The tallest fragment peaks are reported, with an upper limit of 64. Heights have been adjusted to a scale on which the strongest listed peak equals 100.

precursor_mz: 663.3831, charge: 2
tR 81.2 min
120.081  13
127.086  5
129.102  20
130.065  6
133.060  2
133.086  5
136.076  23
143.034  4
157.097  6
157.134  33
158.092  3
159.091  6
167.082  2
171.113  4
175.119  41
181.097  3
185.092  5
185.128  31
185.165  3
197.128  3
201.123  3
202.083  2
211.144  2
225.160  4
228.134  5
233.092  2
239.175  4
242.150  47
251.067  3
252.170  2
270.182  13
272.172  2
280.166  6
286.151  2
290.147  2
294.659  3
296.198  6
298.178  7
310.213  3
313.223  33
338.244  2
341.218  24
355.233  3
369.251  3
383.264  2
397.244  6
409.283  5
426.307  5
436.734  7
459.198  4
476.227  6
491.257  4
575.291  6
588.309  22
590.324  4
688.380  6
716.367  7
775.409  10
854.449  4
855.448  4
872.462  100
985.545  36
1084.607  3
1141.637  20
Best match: ALGVLPSLVWDR (0.99)
Modified residues: none | Backbone bonds with an ion: 10 of 11 | Observed mass: 1324.752 Da
Labelled peaks:
175.12 → y1
290.15 → y2
476.23 → y3
575.29 → y4
688.38 → y5
775.41 → y6
872.46 → y7
436.73 → y7^2+
985.55 → y8
1084.61 → y9
1141.64 → y10
185.13 → b2
242.15 → b3
341.22 → b4
158.09 → y1-NH3
459.20 → y3-NH3
854.45 → y7-H2O
157.13 → a2
313.22 → a4
129.10 → GV-CO internal
157.10 → GV internal
167.08 → PS-H2O internal
171.11 → LG internal
185.09 → PS internal
201.12 → SL internal
211.14 → LP internal
270.18 → LGV internal
280.17 → LPS-H2O internal
298.18 → LPS internal
310.21 → VLP internal
383.26 → LGVL internal
397.24 → VLPS internal
159.09 → immonium W
855.45 → y7-H2O isotope

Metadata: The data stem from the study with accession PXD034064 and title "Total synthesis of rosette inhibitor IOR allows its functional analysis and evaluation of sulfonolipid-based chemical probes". Proteins were subjected to digestion with trypsin.